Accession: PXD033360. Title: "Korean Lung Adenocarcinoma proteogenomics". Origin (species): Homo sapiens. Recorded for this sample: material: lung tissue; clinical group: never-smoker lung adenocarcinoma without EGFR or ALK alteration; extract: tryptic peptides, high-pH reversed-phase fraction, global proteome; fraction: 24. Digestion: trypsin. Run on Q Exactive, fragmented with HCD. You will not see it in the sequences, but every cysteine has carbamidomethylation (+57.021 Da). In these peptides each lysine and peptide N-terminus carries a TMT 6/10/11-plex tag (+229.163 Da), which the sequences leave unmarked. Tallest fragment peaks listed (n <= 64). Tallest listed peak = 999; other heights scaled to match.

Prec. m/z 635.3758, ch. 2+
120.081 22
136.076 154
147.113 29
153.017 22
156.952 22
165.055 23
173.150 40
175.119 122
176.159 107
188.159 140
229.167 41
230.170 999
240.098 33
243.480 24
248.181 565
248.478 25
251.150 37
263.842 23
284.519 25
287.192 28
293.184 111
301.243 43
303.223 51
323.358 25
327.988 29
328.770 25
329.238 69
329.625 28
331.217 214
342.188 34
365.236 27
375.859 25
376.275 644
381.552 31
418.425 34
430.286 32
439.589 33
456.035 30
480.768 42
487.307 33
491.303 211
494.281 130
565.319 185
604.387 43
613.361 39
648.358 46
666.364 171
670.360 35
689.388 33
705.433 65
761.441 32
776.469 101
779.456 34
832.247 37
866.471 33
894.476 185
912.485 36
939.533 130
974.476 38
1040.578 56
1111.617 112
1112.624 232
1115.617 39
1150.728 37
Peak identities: y1 376.275; y2 491.303; y3 604.387; y4 705.433; y5 776.469; y6 939.533; b1 331.217; b2 494.281; b3 565.319; b4 666.364; b5 779.456; b6 894.476; b4-H2O 648.358; b5-H2O 761.441; a1 303.223; imm Y 136.076; tag ion 230.170
Sequence: TYATIDK
Probability correct: 99%
Elemental formula: C52[13C]8H98N10[15N]2O17; Monoisotopic mass: 1268.7382 Da; Precursor mass error: -0.9 ppm; Explained intensity: 56%; Order not fixed by the main ion series: none